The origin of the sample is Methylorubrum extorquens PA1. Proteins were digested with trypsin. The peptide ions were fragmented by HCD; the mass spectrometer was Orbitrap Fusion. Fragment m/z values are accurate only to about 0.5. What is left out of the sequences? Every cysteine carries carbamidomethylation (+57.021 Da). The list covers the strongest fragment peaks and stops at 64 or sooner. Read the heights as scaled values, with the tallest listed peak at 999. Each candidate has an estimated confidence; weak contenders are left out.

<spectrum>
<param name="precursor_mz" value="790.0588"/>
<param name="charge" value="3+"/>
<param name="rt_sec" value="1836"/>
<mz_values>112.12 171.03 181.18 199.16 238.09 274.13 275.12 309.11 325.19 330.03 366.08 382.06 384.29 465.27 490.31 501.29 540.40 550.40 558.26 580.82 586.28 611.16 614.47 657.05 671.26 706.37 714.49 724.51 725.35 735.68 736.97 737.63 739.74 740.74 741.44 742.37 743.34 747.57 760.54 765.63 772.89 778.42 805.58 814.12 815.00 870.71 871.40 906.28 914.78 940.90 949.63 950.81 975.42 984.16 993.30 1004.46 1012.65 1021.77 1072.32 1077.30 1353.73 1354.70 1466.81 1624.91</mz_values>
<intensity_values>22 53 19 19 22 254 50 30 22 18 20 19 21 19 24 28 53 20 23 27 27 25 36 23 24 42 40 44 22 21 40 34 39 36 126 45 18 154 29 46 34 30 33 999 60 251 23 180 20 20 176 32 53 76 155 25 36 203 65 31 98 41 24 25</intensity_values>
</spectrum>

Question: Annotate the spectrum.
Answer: y2+ at 274.13, y5+ at 614.47, y14++ at 736.97, y15++ at 765.63, y16++ at 814.12, y17++ at 870.71, y17+++ at 580.82, y18++ at 906.28, y19++ at 949.63, y20++ at 993.30, y21++ at 1021.77, y23+++ at 747.57, b5+ at 384.29, b7+ at 558.26, b16+ at 1353.73, y23-H2O+++ at 741.44, b4-H2O+ at 309.11, b5-H2O+ at 366.08, b8-H2O+ at 611.16, b16+ iso1 at 1354.70

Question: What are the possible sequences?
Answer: AGPTGSSALPGSNAQGSSARPQDVR (confident)

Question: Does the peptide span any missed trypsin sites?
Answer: None.

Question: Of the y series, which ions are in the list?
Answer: y2, y5, y14, y15, y16, y17, y18, y19, y20, y21 and y23.